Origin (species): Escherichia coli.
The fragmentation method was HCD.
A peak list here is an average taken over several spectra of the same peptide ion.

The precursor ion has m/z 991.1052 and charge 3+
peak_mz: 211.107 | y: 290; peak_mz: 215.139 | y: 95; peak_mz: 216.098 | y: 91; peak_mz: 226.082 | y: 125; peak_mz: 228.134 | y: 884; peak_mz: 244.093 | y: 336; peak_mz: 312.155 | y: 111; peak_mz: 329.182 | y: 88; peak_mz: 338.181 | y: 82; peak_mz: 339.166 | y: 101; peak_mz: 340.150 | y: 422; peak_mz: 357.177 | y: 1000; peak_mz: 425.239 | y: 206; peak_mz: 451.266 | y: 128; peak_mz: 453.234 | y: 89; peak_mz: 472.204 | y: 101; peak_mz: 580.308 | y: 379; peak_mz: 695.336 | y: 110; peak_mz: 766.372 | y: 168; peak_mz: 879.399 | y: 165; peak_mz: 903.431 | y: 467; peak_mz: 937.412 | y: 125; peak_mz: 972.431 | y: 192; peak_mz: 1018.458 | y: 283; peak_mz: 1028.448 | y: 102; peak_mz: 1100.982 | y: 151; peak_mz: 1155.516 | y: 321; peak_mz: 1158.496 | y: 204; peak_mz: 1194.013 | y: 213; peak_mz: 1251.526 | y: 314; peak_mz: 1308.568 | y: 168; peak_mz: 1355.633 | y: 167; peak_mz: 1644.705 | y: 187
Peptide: LNELDADEQADIC[Carbamidomethyl]ESLHDHADELYR, probability 99%
Chemical formula: C123H187N35O49S; Backbone bonds with an ion: 18 of 24; Order taken from the database: L1-N2, E8-Q9, A10-D11, C13-E14, S15-L16, Y24-R25
Marked peaks: 338.18 y2+ | 451.27 y3+ | 580.31 y4+ | 695.34 y5+ | 766.37 y6+ | 903.43 y7+ | 1018.46 y8+ | 1155.52 y9+ | 1355.63 y11+ | 1644.71 y13+ | 879.40 y14++ | 972.43 y16++ | 1100.98 y18++ | 1158.50 y19++ | 1194.01 y20++ | 1251.53 y21++ | 228.13 b2+ | 357.18 b3+ | 1028.45 b9+ | 211.11 b2-NH3+ | 339.17 b3-H2O+ | 340.15 b3-NH3+ | 453.23 b4-NH3+ | 1308.57 b23-H2O++ | 329.18 a3+ | 216.10 int NE-CO | 226.08 int NE-H2O | 244.09 int NE | 472.20 int NELD